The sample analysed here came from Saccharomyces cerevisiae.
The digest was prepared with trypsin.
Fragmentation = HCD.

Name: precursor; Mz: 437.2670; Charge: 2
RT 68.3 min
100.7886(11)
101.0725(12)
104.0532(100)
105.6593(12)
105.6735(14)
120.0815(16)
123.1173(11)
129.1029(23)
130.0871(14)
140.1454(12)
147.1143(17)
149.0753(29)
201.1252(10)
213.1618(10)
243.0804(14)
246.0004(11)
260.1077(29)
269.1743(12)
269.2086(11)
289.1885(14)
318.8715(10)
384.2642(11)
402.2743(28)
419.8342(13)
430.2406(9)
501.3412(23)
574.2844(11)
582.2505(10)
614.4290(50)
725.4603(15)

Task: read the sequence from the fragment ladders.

Precursor (2+) at m/z 437.2670: neutral mass 872.519 Da.

y series from the C-terminal end, starting value H2O + H+ (19.018):
y1 147.1143: +128.0965 = K
y3 289.1885: +142.0742 = maybe A + A
y4 402.2743: +113.0858 = L/I
y5 501.3412: +99.0669 = V
y6 614.4290: +113.0878 = L/I
MH+ - last y ion: 259.10 = possibly C + R, or M + Q

Result: <259.10>LVL<142.0742>K, incomplete where a mass is shown. Read L as L or I.

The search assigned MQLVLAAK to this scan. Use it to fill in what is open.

259.10: MQ, 259.099 by calculation
142.0742: AA, 142.074 by calculation
Calculated mass 872.515 Da; observed 872.519 Da.

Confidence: 0.99
Assignments:
Q immonium 101.0725
M immonium 104.0532
y1-H2O 129.1029
y1-NH3 130.0871
y1 147.1143
y2-NH3 201.1252
int(LV) 213.1618
b2-NH3 243.0804
b2 260.1077
y3 289.1885
y4-H2O 384.2642
y4 402.2743
y5 501.3412
y6 614.4290
y7-NH3 725.4603